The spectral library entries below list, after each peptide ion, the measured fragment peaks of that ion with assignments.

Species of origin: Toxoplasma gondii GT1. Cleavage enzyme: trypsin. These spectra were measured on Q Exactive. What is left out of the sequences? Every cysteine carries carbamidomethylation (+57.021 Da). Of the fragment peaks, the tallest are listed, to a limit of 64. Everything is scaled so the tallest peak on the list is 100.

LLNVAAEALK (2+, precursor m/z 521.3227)
74.061 2
84.045 7 immonium E-H2O
84.081 10 immonium K-NH3
86.097 100 immonium L/I
87.056 4 immonium N
101.071 3
102.056 5 immonium E
110.072 6
120.081 20
127.087 2
129.102 16 y1-H2O
130.087 4 y1-NH3
136.076 15
143.118 3
147.113 10 y1
155.082 3
157.134 7 int(AL-CO)
159.092 3
169.097 3
175.119 8
183.150 2
185.129 4 int(AL)
185.165 8
186.124 8 int(NV-CO)
191.082 4
199.181 41 a2
200.139 5 int(LN-CO)
201.122 3
213.161 2
214.119 4 int(NV)
218.150 9
227.176 14 b2
228.135 4 int(LN)
260.198 3 y2
261.160 2
272.125 4 int(AAE)
272.173 3
285.156 2 int(NVA)
304.166 9
304.275 3
319.113 2
327.204 2 int(LNV)
331.234 9 y3
341.219 8 b3
343.161 5 int(AAEA)
356.197 2
404.748 2
460.272 4 y4
478.303 14
485.236 3
504.284 2
531.315 9 y5
539.251 2
556.272 5
573.333 3
602.351 22 y6
644.381 3
701.418 10 y7
745.422 5
798.433 3 y8-NH3
815.463 29 y8
829.463 5
858.495 4
928.548 3 y9
ID confidence: confident

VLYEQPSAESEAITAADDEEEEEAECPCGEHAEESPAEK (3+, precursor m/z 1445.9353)
310.140 20
331.202 21
339.166 13
357.176 15
376.223 44 b3
385.172 33 int(PSAE)
406.197 14 int(LYE)
421.172 90 int(YEQ)
444.245 53 y4
477.272 19 a4
496.205 14
505.266 53 b4
520.242 25
522.293 25
531.279 43 y5
534.260 26
583.238 11
588.305 14
601.248 13 int(PSAESE)
605.331 18 a5
615.315 10 b5-H2O
633.326 46 b5
654.275 11
660.321 18 y6
672.283 34 y12 2+
720.805 20 y13 2+
785.369 25
789.365 24 y7
800.817 15 y14 2+
860.400 25 y8
886.414 13
888.440 12 b8
900.855 10 y16 2+
997.465 31 y9
1143.521 18
1183.513 19 y11
1258.537 12
1272.170 18
1338.488 11 y23 2+
1374.033 17 y24 2+
1374.512 30
1409.562 20
1410.021 26
1440.607 93 y13
1460.049 47 y26 2+
1485.733 11
1516.598 20 y27 2+
1552.103 22 y28 2+
1583.615 10 y14-NH3
1600.633 48 y14
1660.141 28 y30 2+
1725.159 27
1729.677 19 y15
1800.722 30 y16
1843.208 16 y34-H2O 2+
1843.714 45 y34-NH3 2+
1852.214 100 y34 2+
1907.726 12 y35-NH3 2+
1929.783 17 y17
2058.786 11 y18
2059.751 14
2445.908 12 y21
2560.950 13 y22
2919.112 11 y26
ID confidence: confident

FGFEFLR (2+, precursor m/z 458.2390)
70.065 6
72.081 45
84.044 1 immonium E-H2O
84.081 4
86.097 36 immonium L/I
101.071 1
102.055 2 immonium E
110.071 1
120.081 100 immonium F
129.102 9
130.086 4
132.081 2
136.075 2
141.102 1
143.118 3
147.112 8
157.097 8
158.092 1 y1-NH3
159.076 1
159.091 6
175.118 12 y1
177.102 10 a2
187.107 3
199.180 2
201.122 4
205.096 10 b2
215.141 1
244.165 2
244.212 1
246.182 3
249.124 4 int(FE-CO)
256.107 1
260.196 6
270.182 1
271.176 2 y2-NH3
272.174 2
274.119 1
277.118 4 int(FE)
288.203 3 y2
304.269 3
329.147 1
334.139 2 int(GFE)
353.219 1
369.192 3
373.282 3
387.202 2
418.248 1 y3-NH3
426.214 2
430.241 2
435.271 13 y3
440.299 1
444.225 2
460.312 9
526.256 1
539.299 3
546.303 3 y4-H2O
557.307 1
564.313 15 y4
646.393 8
711.380 12 y5
721.088 1
759.480 2
768.401 20 y6
816.495 8
ID confidence: confident

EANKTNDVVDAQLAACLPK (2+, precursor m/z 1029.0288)
147.113 12 y1
226.119 40
226.156 21 y2-H2O
243.145 19 int(NK)
244.166 100 y2
297.120 8 b3-H2O
315.130 16 b3
355.160 12
357.251 18 y3
408.187 11
425.214 11 b4-H2O
426.203 7 b4-NH3
443.224 8 b4
482.235 10
517.279 27 y4
526.262 17 b5-H2O
544.270 18 b5
588.317 35 y5
589.328 8
640.309 8 b6-H2O
643.307 13 b12 2+
658.319 7 b6
659.356 27 y6
672.328 8
691.341 10 b13-NH3 2+
699.854 8 b13 2+
700.349 11
740.862 10
755.335 12 b7-H2O
756.319 11 b7-NH3
772.440 22 y7
773.326 20
826.396 8
837.379 11
844.406 8
854.403 14 b8-H2O
871.960 12 y16 2+
872.425 18 b8
883.466 8 y8-NH3
900.499 17 y8
928.979 7 y17 2+
936.449 7
953.476 9 b9-H2O
954.467 8 b9-NH3
971.530 51 y9
1011.507 14
1012.488 12
1020.016 37 precursor-H2O 2+
1068.497 8 b10-H2O
1069.500 11
1086.551 59 y10
1168.553 9
1185.627 64 y11
1268.592 11 b12-NH3
1284.686 35 y12
1285.667 15
1286.653 7
1399.719 21 y13
1411.654 7
1480.719 19
1513.766 32 y14
1614.812 47 y15
1638.764 8
1813.883 9 b17
ID confidence: confident

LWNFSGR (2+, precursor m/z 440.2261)
64.474 2
70.066 13
72.081 18
74.061 3
84.045 4
84.081 7
86.097 100 immonium L/I
87.056 5 immonium N
88.040 2
101.071 2
102.055 3
110.071 3
112.087 2 immonium R-NH3
115.087 2
120.081 15 immonium F
129.103 9
130.065 4
130.087 2
132.081 7
136.076 12
141.066 2
141.102 41
143.118 4
147.113 2
157.134 2
158.094 3 y1-NH3
159.091 15 immonium W
170.060 4
173.092 3
175.119 9 y1
183.113 3
185.165 2
187.087 12
187.108 4
201.087 3
201.123 4
204.135 2
210.061 2
210.086 2
229.118 3
232.142 2 y2
234.124 3 int(NF-CO)
262.119 3 int(NF)
272.176 22 a2
283.105 3
284.104 2
300.170 9 b2
301.130 2 int(WN)
302.146 4 y3-NH3
309.119 4
319.112 2
319.172 6 y3
327.131 2
366.659 2
375.170 5 y6-NH3 2+
451.247 2
466.241 14 y4
488.261 14
545.776 8
563.256 9 y5-NH3
580.284 64 y5
591.253 2
603.285 5
766.362 6 y6
ID confidence: confident